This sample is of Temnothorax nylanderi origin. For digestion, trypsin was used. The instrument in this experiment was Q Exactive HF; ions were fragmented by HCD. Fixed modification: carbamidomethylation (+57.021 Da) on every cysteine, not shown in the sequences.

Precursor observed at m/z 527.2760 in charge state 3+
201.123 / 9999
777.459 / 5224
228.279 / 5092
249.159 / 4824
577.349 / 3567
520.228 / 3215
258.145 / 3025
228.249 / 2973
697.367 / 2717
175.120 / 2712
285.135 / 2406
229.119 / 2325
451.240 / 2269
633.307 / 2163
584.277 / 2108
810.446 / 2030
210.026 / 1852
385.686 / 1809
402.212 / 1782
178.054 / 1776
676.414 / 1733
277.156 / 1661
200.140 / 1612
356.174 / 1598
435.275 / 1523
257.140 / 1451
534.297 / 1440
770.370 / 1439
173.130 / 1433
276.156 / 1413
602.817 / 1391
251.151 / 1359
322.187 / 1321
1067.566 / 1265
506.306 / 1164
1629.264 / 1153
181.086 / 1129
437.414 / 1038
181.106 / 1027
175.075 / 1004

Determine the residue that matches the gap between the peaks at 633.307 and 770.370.
The match is histidine (H): gap 137.063, residue mass 137.059.

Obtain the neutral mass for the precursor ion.
1578.806 Da, obtained as 3 × (m/z − 1.00728).

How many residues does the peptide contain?
It contains 13 residues.

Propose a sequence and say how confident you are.
DLFHALIHLDEEK (prob. 0.99)

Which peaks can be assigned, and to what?
a2+ 201.123
b2+ 229.119
y2-H2O+ 258.145
y2+ 276.156
int HAL 322.187
int FHA 356.174
y6++ 385.686
y10+++ 402.212
y11+++ 451.240
y4+ 520.228
y9++ 534.297
b5+ 584.277
y10++ 602.817
y5+ 633.307
b6+ 697.367
y6+ 770.370
b7+ 810.446
y9+ 1067.566